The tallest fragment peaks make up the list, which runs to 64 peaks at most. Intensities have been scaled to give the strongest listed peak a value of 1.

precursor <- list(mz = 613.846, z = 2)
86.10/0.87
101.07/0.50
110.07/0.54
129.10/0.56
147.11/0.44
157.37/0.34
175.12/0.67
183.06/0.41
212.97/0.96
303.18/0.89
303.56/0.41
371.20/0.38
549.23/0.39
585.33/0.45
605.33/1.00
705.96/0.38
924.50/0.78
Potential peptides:
1) RVDITPLEQR | fairly high, 90%
Molecular formula: C52H91N17O17; Explained intensity: 56%; Backbone bonds with an ion: 4 of 9; Source protein: Coiled-coil domain containing 90B (CCDC90B, A0AAA9TGQ0); Position in protein: 145-154; Order taken from the database: R1-D3, I4-T5, P6-E8
Marked peaks:
605.33  parent-NH3++
303.18  y2
86.10  immonium L/I
924.50  b8
175.12  y1
101.07  immonium Q
585.33  b5
371.20  b3

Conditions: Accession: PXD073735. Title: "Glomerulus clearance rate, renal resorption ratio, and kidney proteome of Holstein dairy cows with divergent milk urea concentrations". The sample under study is from Bos taurus. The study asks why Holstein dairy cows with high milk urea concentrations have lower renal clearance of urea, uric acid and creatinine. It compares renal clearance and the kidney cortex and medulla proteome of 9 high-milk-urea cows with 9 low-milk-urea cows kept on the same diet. Sample conditions: strain: German Holstein; material: kidney cortex and medulla; medium: total mixed ration, 15% crude protein. enzyme=trypsin. MS used: Q Exactive HF.